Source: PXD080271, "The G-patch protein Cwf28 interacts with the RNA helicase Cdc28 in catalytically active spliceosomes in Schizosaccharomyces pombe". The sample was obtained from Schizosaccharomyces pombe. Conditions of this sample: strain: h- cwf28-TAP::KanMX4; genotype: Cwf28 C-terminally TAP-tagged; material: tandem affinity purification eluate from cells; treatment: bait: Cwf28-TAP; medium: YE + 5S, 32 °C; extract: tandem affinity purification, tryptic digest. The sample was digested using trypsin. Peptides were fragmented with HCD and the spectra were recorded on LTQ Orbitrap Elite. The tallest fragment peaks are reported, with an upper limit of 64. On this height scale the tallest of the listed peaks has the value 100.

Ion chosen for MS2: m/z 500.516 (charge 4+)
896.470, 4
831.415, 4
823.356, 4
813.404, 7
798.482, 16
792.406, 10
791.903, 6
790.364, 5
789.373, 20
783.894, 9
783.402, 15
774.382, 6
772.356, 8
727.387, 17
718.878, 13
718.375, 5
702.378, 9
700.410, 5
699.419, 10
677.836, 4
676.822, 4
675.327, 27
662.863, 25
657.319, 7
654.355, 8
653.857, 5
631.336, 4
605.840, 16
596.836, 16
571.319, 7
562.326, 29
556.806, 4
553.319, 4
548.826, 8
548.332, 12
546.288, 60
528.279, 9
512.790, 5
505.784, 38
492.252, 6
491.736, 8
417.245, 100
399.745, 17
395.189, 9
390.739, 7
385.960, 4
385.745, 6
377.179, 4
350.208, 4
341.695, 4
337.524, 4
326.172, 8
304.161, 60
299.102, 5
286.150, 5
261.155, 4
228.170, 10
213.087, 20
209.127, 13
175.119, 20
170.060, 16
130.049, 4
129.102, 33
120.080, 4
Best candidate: VKGTANKVPDLSNEEIER
Match confidence: confident
Other contenders: -
PTMs: none
Chemical formula: C84H143N25O31
Explained intensity: 74%
Protein: Pre-mRNA-splicing factor cdc5 (cdc5, P39964)
Position in protein: 582-599
Fragment annotation: {"175.119": "y(1)", "209.127": "y(3)++", "213.087": "PD internal", "228.170": "b(2)", "286.150": "y(2)-H2O", "304.161": "y(2)", "326.172": "PDL internal", "337.524": "b(10)+++", "341.695": "b(7)-NH3++", "350.208": "b(7)++", "390.739": "b(8)-H2O++", "395.189": "y(6)++", "399.745": "b(8)++", "417.245": "y(3)", "505.784": "b(10)++", "528.279": "b(15)+++", "546.288": "y(4)", "562.326": "b(11)++", "571.319": "b(6)", "596.836": "b(12)-H2O++", "605.840": "b(12)++", "653.857": "b(13)-H2O++", "654.355": "b(13)-NH3++", "657.319": "y(5)-H2O", "662.863": "b(13)++", "675.327": "y(5)", "699.419": "b(7)", "718.375": "b(14)-H2O++", "718.878": "b(14)-NH3++", "727.387": "b(14)++", "789.373": "y(6)", "791.903": "b(15)++", "792.406": "b(15)++ isotope", "798.482": "b(8)"}